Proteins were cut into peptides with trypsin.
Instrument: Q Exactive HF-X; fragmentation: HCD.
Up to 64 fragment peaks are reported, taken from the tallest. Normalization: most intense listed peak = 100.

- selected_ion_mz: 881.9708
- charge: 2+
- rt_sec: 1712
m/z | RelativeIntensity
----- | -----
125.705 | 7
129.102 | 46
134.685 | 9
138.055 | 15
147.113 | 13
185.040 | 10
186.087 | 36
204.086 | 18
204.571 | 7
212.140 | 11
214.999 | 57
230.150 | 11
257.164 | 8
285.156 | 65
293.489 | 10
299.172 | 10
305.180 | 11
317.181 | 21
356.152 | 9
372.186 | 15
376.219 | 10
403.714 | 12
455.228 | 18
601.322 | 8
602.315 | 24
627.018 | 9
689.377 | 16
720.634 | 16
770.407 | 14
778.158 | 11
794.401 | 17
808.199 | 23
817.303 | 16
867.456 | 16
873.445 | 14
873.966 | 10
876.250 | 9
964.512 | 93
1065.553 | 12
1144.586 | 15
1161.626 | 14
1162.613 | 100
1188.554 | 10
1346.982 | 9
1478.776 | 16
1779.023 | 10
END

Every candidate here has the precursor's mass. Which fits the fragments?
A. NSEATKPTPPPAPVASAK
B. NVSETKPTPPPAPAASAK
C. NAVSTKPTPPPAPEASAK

C, namely NAVSTKPTPPPAPEASAK. Ion types: b and y; matched: 3 for A, 3 for B and 15 for C.

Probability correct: 0.99
Labelled peaks: 147.113 is y1, 305.180 is y3, 376.219 is y4, 602.315 is y6, 770.407 is y8, 867.456 is y9, 964.512 is y10, 1065.553 is y11, 1162.613 is y12, 1478.776 is y15, 186.087 is b2, 285.156 is b3, 372.186 is b4, 601.322 is b6, 1161.626 is b12, 129.102 is y1-H2O, 455.228 is b5-H2O, 1144.586 is b12-NH3, 257.164 is a3, 873.445 is precursor-NH3++, 212.140 is internal TK-H2O, 230.150 is internal TK, 299.172 is internal STK-H2O, 317.181 is internal STK